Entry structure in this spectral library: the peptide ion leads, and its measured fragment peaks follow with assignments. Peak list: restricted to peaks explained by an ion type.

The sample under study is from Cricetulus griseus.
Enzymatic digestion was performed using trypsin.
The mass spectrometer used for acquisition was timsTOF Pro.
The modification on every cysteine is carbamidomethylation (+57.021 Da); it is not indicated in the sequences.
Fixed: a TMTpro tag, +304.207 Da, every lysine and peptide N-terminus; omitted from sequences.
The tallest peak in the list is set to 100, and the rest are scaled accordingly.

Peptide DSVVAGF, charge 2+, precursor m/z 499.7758
120.08=100% "imm(F)"
166.09=30% "y1"
223.11=1% "y2"
305.21=3% "cleaved tag"
420.24=10% "b1"
479.28=7% "a2"
489.26=6% "b2-H2O"
507.27=30% "b2"
578.35=23% "a3"
588.34=2% "b3-H2O"
606.34=20% "b3"
705.41=3% "b4"
Est. probability: 99%

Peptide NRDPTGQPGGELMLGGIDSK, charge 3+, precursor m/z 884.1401
538.34=1% "y2"
653.37=1% "y3"
823.48=1% "y5"
880.51=3% "y6"
999.53=1% "b17²⁺"
1073.57=1% "b7"
1413.72=3% "b11"
1526.79=3% "b12"
1577.87=2% "y13"
1657.82=6% "b13"
1770.92=4% "b14"
1827.93=2% "b15"
1884.95=2% "b16"
1961.03=1% "y17"
2650.41=100% "parent"
Est. probability: 99%

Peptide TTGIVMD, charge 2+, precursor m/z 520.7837
104.05=6% "imm(M)"
265.09=2% "y2"
378.27=4% "a1"
406.26=15% "b1"
479.32=3% "a2"
489.30=9% "b2-H2O"
507.30=15% "b2"
536.34=12% "a3"
546.32=8% "b3-H2O"
564.33=100% "b3"
649.42=52% "a4"
677.41=34% "b4"
748.49=2% "a5"
776.49=2% "b5"
Est. probability: 95%

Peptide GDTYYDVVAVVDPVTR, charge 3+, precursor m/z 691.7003
136.08=100% "imm(Y)"
158.09=8% "y1-NH3"
175.12=25% "y1"
298.18=8% "internal PVT"
472.29=48% "y4"
560.31=7% "b3-H2O"
578.31=27% "b3"
686.39=18% "y6"
741.37=29% "b4"
785.45=20% "y7"
856.49=32% "y8"
955.56=14% "y9"
1019.47=12% "b6"
1169.66=7% "y11"
Est. probability: 99%